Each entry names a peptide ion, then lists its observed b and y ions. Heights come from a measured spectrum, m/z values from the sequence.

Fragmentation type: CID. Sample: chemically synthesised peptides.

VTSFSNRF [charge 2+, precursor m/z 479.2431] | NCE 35
166.086 96 y1
201.123 325 b2
262.135 72 y4²⁺
288.155 24 b3
379.185 144 y6²⁺
396.704 156 b7²⁺
429.709 144 y7²⁺
435.224 108 b4
436.230 120 y3
522.256 24 b5
523.262 301 y4
636.299 24 b6
670.331 169 y5
757.363 999 y6
792.400 120 b7
858.410 48 y7

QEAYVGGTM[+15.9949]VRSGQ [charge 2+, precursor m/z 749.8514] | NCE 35
258.108 30 b2
291.130 20 y3
329.146 40 b3
447.231 320 y4
492.209 80 b4
504.251 60 y10²⁺
546.299 220 y5
585.782 120 y11²⁺
591.277 150 b5
604.790 30 b11²⁺
621.301 30 y12²⁺
648.299 20 b6
676.817 60 b13²⁺
685.822 30 y13²⁺
693.335 110 y6
705.320 20 b7
794.383 60 y7
806.368 10 b8
851.404 190 y8
908.425 999 y9
953.403 40 b9
1007.494 310 y10
1052.472 80 b10
1170.557 100 y11
1208.573 60 b11
1241.594 80 y12

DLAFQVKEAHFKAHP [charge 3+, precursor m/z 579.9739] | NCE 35
229.118 90 b2
300.155 70 b3
368.698 30 y6²⁺
404.217 140 y7²⁺
447.224 30 b4
452.262 30 y4
466.248 30 b8²⁺
468.738 30 y8²⁺
501.766 20 b9²⁺
532.785 70 y9²⁺
570.296 50 b10²⁺
582.320 10 y10²⁺
599.330 70 y5
643.830 20 b11²⁺
646.349 60 y11²⁺
674.351 40 b6
707.878 60 b12²⁺
719.883 190 y12²⁺
736.389 50 y6
743.396 30 b13²⁺
755.402 270 y13²⁺
802.446 50 b7
807.426 10 y7
811.944 999 y14²⁺
931.488 70 b8
936.469 10 y8
1002.525 20 b9

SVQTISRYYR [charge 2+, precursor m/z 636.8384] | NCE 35
187.108 55 b2
315.166 137 b3
338.182 164 y2
372.693 55 y5²⁺
386.719 27 b7²⁺
416.214 233 b4
429.235 110 y6²⁺
468.251 27 b8²⁺
479.759 205 y7²⁺
501.246 520 y3
529.298 82 b5
543.788 356 y8²⁺
549.783 68 b9²⁺
593.322 602 y9²⁺
616.330 356 b6
657.347 55 y4
744.379 246 y5
772.431 342 b7
857.463 82 y6
935.495 219 b8
958.510 123 y7
1086.569 55 y8
1098.558 999 b9

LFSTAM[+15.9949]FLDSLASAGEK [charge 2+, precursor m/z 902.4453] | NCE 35
261.160 20 b2
276.155 30 y2
333.177 260 y3
348.192 30 b3
381.703 10 y8²⁺
404.214 210 y4
449.239 20 b4
491.246 589 y5
520.277 90 b5
562.283 609 y6
569.293 10 y11²⁺
642.811 90 y12²⁺
667.312 160 b6
675.367 290 y7
678.329 70 y13²⁺
728.853 40 y14²⁺
762.399 629 y8
772.369 589 y15²⁺
814.380 210 b7
845.903 170 y16²⁺
877.426 999 y9
927.464 170 b8
990.510 769 y10
1042.491 250 b9
1129.523 90 b10
1137.579 749 y11
1242.608 130 b11
1284.614 769 y12
1313.645 190 b12
1355.651 290 y13
1400.677 60 b13
1456.699 140 y14
1471.714 110 b14
1528.735 30 b15
1543.731 240 y15
1657.778 70 b16

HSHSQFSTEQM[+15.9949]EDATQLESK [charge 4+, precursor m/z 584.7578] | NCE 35
234.145 237 y2
289.128 53 b5²⁺
353.193 53 y6²⁺
362.157 79 b3
363.187 210 y3
388.711 26 y7²⁺
390.504 105 b10³⁺
406.178 79 b7²⁺
439.516 894 b11³⁺
446.225 53 y8²⁺
456.702 79 b8²⁺
476.271 342 y4
482.530 815 b12³⁺
510.746 131 y9²⁺
521.223 999 b9²⁺
544.551 552 b14³⁺
578.234 394 b15³⁺
604.330 263 y5
620.920 131 b16³⁺
648.293 79 y11²⁺
658.770 894 b11²⁺
701.629 683 b18³⁺
705.378 421 y6
723.291 184 b12²⁺
724.316 105 b6
730.640 184 b19³⁺
763.338 53 y13²⁺
776.415 315 y7
780.805 315 b13²⁺
811.348 53 b7
816.323 237 b14²⁺
891.442 368 y8
930.876 421 b16²⁺
987.418 131 b17²⁺
1020.484 237 y9

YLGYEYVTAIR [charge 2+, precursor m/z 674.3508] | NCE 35
277.155 170 b2
288.203 40 y2
334.176 100 b3
359.240 70 y3
460.288 270 y4
497.239 70 b4
507.766 10 y8²⁺
536.277 10 y9²⁺
559.356 200 y5
592.819 60 y10²⁺
626.282 130 b5
722.420 360 y6
789.345 70 b6
851.462 490 y7
888.414 130 b7
989.461 40 b8
1014.525 120 y8
1060.499 30 b9
1071.547 999 y9
1173.583 70 b10
1184.631 20 y10

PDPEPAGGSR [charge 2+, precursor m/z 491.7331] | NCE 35
213.087 220 b2
272.646 20 y6²⁺
376.194 40 y4
385.693 999 y8²⁺
439.182 140 b4
443.207 100 y9²⁺
447.231 10 y5
544.284 430 y6
673.326 30 y7
770.379 759 y8
885.406 20 y9

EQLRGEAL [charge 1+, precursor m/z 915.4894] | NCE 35
371.193 30 b3
527.294 450 b4
545.304 100 y5
584.315 140 b5
658.388 140 y6
713.358 999 b6
784.395 549 b7
786.447 949 y7

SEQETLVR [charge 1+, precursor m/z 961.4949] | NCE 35
345.140 20 b3
387.271 40 y3
474.183 40 b4
488.319 629 y4
575.231 100 b5
617.362 50 y5
688.315 60 b6
745.420 999 y6
787.383 30 b7

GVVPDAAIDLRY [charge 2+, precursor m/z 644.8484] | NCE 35
256.166 40 b3
338.182 20 y2
451.266 120 y3
468.245 20 b5
517.269 999 y9²⁺
539.282 20 b6
554.311 110 b11²⁺
566.293 140 y4
610.320 30 b7
679.377 80 y5
723.404 30 b8
750.414 70 y6
821.452 50 y7
838.430 50 b9
936.479 30 y8
1033.531 390 y9

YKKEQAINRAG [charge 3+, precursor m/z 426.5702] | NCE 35
147.076 20 y2
265.656 50 y5²⁺
275.155 40 b4²⁺
292.166 70 b2
301.174 20 y6²⁺
303.178 40 y3
339.184 20 b5²⁺
365.204 30 y7²⁺
374.703 90 b6²⁺
417.220 639 y4
420.261 10 b3
488.267 20 b8²⁺
493.773 999 y9²⁺
530.305 440 y5
549.303 130 b4
557.820 490 y10²⁺
566.317 40 b9²⁺
601.342 220 y6
601.836 80 b10²⁺
677.362 20 b5
729.400 30 y7
748.399 40 b6
858.443 40 y8

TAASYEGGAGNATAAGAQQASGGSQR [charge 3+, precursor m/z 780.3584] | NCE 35
244.129 53 b3
296.146 18 y6²⁺
303.178 158 y2
331.161 53 b4
390.210 316 y3
395.694 35 y8²⁺
447.231 403 y4
459.723 105 y9²⁺
494.225 105 b5
495.242 70 y10²⁺
504.252 999 y5
523.752 123 y11²⁺
559.271 193 y12²⁺
591.284 964 y6
594.789 158 y13²⁺
623.267 245 b6
645.313 140 y14²⁺
662.322 754 y7
680.289 88 b7
680.832 88 y15²⁺
737.310 140 b8
766.364 228 y17²⁺
790.380 421 y8
801.883 35 y18²⁺
808.347 193 b9
830.393 245 y19²⁺
858.904 386 y20²⁺
865.369 158 b10
918.439 894 y9
923.425 263 y21²⁺
979.412 53 b11
989.476 123 y10
1004.957 175 y22²⁺
1046.497 263 y11
1048.473 175 y23²⁺
1050.449 193 b12
1083.992 123 y24²⁺
1117.534 105 y12
1119.510 35 y25²⁺
1151.496 175 b13
1188.572 18 y13
1222.533 228 b14
1289.619 18 y14
1293.571 263 b15
1350.592 88 b16
1421.629 158 b17
1549.688 70 b18

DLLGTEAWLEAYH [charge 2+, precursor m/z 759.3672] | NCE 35
229.118 100 b2
319.140 110 y2
342.202 170 b3
390.177 400 y3
399.224 70 b4
500.271 130 b5
519.220 649 y4
560.259 10 y9²⁺
588.770 10 y10²⁺
629.314 190 b6
632.304 679 y5
645.312 999 y11²⁺
700.351 400 b7
701.854 130 y12²⁺
818.383 859 y6
886.430 350 b8
889.420 779 y7
999.515 500 b9
1018.463 519 y8
1119.510 250 y9
1128.557 370 b10
1176.532 819 y10
1199.594 100 b11
1289.616 80 y11
1362.658 80 b12